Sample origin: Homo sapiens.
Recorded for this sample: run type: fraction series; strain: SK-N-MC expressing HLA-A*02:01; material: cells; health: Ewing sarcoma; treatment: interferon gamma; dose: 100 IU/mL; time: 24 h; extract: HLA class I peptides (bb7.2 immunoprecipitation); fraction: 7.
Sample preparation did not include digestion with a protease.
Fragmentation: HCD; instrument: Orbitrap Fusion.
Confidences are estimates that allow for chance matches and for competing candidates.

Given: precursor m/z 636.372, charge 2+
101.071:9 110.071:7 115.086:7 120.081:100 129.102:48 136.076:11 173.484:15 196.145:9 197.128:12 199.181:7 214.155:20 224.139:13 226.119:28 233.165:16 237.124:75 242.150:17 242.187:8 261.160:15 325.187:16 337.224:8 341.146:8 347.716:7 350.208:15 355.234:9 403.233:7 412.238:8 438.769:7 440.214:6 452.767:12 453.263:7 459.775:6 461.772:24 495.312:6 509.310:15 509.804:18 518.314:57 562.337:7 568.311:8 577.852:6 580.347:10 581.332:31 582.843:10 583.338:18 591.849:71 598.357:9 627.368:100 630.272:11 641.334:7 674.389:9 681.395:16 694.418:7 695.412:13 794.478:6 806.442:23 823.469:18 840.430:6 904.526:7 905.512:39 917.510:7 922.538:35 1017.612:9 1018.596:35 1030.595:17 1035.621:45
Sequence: QLLKDPQVLFA
P(correct): 0.99
Close rivals: none close
Formula: C60H98N14O16; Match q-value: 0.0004; Precursor neutral mass: 1270.729 Da
Fragment ions: 120.081 (imm. F), 627.368 (prec-H2O++), 237.124 (y2+), 591.849 (b10++), 518.314 (b9++), 1035.621 (b9+), 905.512 (b8-NH3+), 922.538 (b8+), 1018.596 (b9-NH3+), 581.332 (b5-NH3+), 226.119 (PQ internal), 461.772 (b8++), 806.442 (b7-NH3+), 214.155 (a2+), 583.338 (b10-NH3++), 823.469 (b7+), 509.804 (b9-NH3++), 242.150 (b2+), 1030.595 (y9+), 233.165 (LF-CO internal), 325.187 (PQV internal), 509.310 (b9-H2O++), 350.208 (y3+), 261.160 (LF internal), 224.139 (b2-H2O+), 695.412 (b6+), 452.767 (b8-H2O++), 580.347 (b5-H2O+), 582.843 (b10-H2O++), 101.071 (a1+), 598.357 (b5+), 1017.612 (b9-H2O+), 355.234 (b3+), 674.389 (y6+), 337.224 (b3-H2O+), 242.187 (LK internal), 341.146 (DPQ internal), 412.238 (b7++), 453.263 (b8-NH3++), 904.526 (b8-H2O+), 403.233 (b7-H2O++), 917.510 (y8+), 440.214 (DPQV internal)